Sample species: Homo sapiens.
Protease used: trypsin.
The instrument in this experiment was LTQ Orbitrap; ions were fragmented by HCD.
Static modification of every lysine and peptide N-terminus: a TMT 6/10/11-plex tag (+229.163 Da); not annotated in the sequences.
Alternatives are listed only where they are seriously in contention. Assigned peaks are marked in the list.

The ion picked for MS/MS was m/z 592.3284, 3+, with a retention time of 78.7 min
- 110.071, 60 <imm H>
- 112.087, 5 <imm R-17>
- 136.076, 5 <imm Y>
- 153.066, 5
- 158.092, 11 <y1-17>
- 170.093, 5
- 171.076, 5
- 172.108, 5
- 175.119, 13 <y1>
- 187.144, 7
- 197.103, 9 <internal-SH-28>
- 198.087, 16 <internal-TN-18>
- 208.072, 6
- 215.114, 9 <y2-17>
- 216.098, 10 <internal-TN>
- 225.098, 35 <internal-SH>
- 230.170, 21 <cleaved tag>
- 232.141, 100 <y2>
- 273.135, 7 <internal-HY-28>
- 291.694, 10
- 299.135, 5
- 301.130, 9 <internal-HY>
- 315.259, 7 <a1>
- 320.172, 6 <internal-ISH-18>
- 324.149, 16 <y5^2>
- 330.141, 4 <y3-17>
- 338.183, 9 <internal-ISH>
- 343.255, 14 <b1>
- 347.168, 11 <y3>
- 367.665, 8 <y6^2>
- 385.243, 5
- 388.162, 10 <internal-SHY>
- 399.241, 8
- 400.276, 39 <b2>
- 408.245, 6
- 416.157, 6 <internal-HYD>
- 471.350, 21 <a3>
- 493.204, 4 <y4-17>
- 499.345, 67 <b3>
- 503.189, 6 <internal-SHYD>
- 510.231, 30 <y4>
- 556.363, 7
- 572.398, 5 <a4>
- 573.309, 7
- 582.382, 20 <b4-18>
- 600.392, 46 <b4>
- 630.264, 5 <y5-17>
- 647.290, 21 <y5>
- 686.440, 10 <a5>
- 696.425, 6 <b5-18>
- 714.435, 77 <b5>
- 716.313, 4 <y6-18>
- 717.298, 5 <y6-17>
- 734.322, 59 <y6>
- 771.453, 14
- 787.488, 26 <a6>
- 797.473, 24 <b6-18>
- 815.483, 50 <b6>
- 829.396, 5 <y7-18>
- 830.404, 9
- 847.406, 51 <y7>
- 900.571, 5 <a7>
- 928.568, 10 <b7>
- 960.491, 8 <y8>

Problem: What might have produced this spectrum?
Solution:
#1 LGVTNTIISHYDGR: 0.99

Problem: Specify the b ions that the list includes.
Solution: b1, b2, b3, b4, b5, b6 and b7.

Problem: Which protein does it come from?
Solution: 28S rRNA (cytosine(4447)-C(5))-methyltransferase (NOP2, P46087), residues 432 to 445.